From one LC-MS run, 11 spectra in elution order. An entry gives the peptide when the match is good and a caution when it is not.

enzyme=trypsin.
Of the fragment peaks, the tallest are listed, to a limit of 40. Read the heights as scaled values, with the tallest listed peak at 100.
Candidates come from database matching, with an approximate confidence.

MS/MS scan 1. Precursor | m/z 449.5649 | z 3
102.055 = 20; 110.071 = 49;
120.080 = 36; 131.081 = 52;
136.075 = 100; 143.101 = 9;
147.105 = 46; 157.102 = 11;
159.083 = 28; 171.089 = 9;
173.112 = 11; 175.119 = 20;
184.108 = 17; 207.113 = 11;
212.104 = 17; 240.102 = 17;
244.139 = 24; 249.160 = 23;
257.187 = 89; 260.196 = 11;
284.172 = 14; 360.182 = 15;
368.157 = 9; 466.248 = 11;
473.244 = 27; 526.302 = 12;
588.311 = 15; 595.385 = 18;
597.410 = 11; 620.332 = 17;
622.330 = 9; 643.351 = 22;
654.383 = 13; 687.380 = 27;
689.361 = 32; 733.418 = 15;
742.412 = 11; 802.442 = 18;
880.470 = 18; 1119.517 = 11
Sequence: SAEQQLYELHK with an M+1 precursor [likely, 65%]
Fragment matches: {"136.075": "Imm-Y", "131.081": "a(2)", "110.071": "Imm-H", "689.361": "y(5)", "102.055": "Imm-E", "802.442": "y(6)", "284.172": "y(2)", "526.302": "y(4)"}

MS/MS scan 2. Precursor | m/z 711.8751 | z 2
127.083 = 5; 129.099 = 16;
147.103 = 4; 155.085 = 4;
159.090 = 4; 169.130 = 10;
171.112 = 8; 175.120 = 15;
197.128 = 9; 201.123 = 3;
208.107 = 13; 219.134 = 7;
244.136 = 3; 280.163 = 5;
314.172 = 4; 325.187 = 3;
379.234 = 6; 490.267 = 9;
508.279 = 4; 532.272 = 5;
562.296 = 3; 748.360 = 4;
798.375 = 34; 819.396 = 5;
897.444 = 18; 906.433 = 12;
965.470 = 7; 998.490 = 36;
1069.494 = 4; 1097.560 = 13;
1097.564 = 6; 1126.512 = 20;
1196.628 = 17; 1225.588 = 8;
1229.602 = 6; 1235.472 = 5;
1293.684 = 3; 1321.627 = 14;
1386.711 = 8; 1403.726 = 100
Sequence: QPVVTVHEELDR with an M+1 precursor [near certain, 99%]
Bonds covered: 8 of 11
Fragment matches: {"998.490": "y(8)", "798.375": "y(6)", "897.444": "y(7)", "1196.628": "y(10)", "175.120": "y(1)", "1097.560": "y(9)", "208.107": "b(2)-H2O", "532.272": "y(4)", "508.279": "b(5)-NH3", "325.187": "b(3)", "1293.684": "y(11)"}

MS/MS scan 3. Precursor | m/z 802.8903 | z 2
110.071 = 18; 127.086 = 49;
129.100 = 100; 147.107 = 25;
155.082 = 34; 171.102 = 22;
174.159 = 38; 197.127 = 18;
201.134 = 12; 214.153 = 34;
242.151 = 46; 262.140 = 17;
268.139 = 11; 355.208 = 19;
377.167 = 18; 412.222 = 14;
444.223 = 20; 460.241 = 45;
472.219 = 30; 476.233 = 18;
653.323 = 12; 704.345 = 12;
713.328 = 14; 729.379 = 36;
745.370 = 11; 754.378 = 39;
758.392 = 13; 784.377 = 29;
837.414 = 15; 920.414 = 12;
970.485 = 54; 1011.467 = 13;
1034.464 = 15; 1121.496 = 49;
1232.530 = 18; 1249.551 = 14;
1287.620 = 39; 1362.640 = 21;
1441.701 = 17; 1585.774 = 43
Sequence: QLLQSNTDEVVDDK with an M+1 precursor [very likely, 90%]
Bonds covered: 9 of 13
Fragment matches: {"1121.496": "y(10)", "242.151": "b(2)", "214.153": "a(2)", "1362.640": "y(12)", "377.167": "y(3)", "476.233": "y(4)", "1232.530": "y(11)-NH3", "262.140": "y(2)", "1034.464": "y(9)", "1249.551": "y(11)", "1011.467": "b(9)-H2O", "920.414": "y(8)", "704.345": "y(6)"}

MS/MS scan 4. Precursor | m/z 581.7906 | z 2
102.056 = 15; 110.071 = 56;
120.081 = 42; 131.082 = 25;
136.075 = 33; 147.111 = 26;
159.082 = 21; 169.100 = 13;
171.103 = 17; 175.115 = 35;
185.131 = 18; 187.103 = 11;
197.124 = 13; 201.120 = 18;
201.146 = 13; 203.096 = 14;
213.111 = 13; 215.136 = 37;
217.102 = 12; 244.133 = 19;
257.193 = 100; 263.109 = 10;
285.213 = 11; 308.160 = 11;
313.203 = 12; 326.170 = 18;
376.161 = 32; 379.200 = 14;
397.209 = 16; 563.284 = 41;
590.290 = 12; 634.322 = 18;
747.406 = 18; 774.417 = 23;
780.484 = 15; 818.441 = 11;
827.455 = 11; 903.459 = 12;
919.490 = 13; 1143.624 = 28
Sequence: SATESVLVHGY [likely, 65%]
Fragment matches: {"110.071": "Imm-H", "136.075": "Imm-Y", "376.161": "y(3)", "131.082": "a(2)", "774.417": "y(7)", "102.056": "Imm-E", "903.459": "y(8)"}

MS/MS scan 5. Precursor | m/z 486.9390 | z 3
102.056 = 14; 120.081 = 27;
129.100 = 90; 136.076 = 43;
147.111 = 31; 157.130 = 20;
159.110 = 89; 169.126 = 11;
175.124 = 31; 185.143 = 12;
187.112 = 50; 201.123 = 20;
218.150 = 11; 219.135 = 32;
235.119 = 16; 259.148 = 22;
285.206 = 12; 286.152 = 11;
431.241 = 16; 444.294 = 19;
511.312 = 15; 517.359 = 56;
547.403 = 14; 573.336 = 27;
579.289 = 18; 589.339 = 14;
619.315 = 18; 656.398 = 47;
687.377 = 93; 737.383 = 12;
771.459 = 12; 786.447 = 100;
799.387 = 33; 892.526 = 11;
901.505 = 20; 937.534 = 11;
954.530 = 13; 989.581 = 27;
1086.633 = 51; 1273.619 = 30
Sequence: EELPPHVPVEIAK with an M+1 precursor [near certain, 99%]
Bonds covered: 6 of 12
Fragment matches: {"1086.633": "y(10)", "656.398": "y(6)", "147.111": "y(1)", "989.581": "y(9)", "201.123": "y(2)-NH3", "102.056": "a(1)", "218.150": "y(2)", "892.526": "y(8)"}

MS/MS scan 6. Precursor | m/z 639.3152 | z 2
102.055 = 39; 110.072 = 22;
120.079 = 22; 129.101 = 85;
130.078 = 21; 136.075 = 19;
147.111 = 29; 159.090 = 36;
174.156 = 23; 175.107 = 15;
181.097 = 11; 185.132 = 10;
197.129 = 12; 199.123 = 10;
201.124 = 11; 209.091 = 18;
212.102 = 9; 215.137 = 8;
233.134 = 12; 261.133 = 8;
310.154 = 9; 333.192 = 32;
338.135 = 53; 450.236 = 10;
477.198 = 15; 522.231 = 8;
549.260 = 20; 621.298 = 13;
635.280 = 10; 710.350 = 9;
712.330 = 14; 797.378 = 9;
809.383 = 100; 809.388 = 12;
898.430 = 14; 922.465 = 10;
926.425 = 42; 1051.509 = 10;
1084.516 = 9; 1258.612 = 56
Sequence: QPELPYSEWK with an M+1 precursor [near certain, 99%]
Bonds covered: 6 of 9
Fragment matches: {"809.383": "y(6)", "129.101": "y(1)-H2O", "338.135": "b(3)-NH3", "926.425": "b(8)-H2O", "102.055": "Imm-E", "159.090": "Imm-W", "333.192": "y(2)", "147.111": "y(1)", "136.075": "Imm-Y", "209.091": "b(2)-NH3", "477.198": "internal PYSE", "712.330": "y(5)", "450.236": "b(4)-H2O", "1051.509": "y(8)", "922.465": "y(7)", "797.378": "b(7)-H2O", "710.350": "b(6)-H2O"}

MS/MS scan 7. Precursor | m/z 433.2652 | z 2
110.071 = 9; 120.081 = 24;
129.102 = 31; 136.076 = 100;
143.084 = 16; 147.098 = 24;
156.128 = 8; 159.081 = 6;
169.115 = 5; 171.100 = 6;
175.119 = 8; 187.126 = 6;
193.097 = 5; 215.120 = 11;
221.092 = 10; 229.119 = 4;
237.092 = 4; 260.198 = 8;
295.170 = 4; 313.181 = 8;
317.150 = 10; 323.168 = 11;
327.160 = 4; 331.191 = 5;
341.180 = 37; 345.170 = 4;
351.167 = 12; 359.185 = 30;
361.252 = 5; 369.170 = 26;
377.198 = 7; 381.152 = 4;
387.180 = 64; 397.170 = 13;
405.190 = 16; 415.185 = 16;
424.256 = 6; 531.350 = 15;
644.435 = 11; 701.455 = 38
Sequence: YGLGLTIK with an M+1 precursor [near certain, 98%]
Bonds covered: 4 of 7
Fragment matches: {"136.076": "Imm-Y", "701.455": "y(7)", "129.102": "y(1)-H2O", "531.350": "y(5)", "644.435": "y(6)", "221.092": "b(2)", "260.198": "y(2)", "193.097": "a(2)"}

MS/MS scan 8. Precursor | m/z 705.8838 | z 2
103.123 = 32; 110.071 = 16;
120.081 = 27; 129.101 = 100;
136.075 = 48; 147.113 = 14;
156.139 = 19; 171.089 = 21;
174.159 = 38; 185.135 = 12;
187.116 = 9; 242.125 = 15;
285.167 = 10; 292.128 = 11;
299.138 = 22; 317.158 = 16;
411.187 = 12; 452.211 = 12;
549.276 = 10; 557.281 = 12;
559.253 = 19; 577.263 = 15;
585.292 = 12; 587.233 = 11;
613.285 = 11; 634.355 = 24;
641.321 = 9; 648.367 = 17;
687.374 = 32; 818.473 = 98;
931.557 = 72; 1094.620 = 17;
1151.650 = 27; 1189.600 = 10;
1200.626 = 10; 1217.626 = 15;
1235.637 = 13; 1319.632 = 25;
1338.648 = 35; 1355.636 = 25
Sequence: STAGYLLGSALTTR [very likely, 90%]
Precursor mass error: +1.1 ppm
Bonds covered: 5 of 13
Fragment matches: {"818.473": "y(8)", "931.557": "y(9)", "136.075": "Imm-Y", "687.374": "y(7)-H2O", "1151.650": "y(11)", "299.138": "b(4)-H2O", "1094.620": "y(10)", "648.367": "y(6)", "292.128": "internal AGY"}

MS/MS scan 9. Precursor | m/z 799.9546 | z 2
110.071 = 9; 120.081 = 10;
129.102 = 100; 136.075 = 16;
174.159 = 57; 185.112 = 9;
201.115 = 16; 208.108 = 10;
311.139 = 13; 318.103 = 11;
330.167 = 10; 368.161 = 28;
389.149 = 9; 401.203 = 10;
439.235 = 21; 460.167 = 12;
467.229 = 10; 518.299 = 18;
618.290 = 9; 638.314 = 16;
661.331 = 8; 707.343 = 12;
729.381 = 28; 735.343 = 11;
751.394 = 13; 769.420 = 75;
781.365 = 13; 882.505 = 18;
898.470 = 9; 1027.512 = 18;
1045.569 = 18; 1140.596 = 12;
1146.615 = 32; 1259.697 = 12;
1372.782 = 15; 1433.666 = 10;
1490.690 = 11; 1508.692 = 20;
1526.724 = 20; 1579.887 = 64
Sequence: QPIITYIPPTGELR with an M+1 precursor [very likely, 90%]
Bonds covered: 6 of 13
Fragment matches: {"769.420": "y(7)", "1146.615": "y(10)", "1045.569": "y(9)", "882.505": "y(8)", "136.075": "Imm-Y", "1372.782": "y(12)", "1259.697": "y(11)", "208.108": "b(2)-H2O", "401.203": "internal TGEL"}

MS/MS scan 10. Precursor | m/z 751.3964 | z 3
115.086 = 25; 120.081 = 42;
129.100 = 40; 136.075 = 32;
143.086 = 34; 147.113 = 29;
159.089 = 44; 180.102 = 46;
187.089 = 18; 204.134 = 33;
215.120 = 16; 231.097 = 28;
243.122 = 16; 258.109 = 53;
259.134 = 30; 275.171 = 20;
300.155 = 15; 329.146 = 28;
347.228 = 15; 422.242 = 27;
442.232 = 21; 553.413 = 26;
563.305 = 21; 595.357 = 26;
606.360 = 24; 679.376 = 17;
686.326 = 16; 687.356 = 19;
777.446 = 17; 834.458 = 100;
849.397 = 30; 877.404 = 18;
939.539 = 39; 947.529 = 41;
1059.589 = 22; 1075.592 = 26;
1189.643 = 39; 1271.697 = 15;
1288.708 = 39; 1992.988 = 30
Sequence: WWDVVSADDKYATVIALLGK with an M+2 precursor [toss-up, 40%]
Fragment matches: {"159.089": "Imm-W", "204.134": "y(2)", "136.075": "Imm-Y", "147.113": "y(1)", "686.326": "b(5)"}

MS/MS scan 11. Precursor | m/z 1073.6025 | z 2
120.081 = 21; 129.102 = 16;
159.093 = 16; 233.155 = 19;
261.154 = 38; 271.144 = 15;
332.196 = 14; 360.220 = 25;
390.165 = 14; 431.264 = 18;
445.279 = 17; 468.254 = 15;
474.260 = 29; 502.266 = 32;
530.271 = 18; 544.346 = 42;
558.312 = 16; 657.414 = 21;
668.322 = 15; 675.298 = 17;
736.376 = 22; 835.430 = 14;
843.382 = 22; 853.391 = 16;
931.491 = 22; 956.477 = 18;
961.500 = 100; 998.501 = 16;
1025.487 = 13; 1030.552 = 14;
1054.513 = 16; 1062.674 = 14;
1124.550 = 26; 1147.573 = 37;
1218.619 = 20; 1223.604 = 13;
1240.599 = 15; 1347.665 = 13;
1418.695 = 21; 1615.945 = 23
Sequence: no reliable match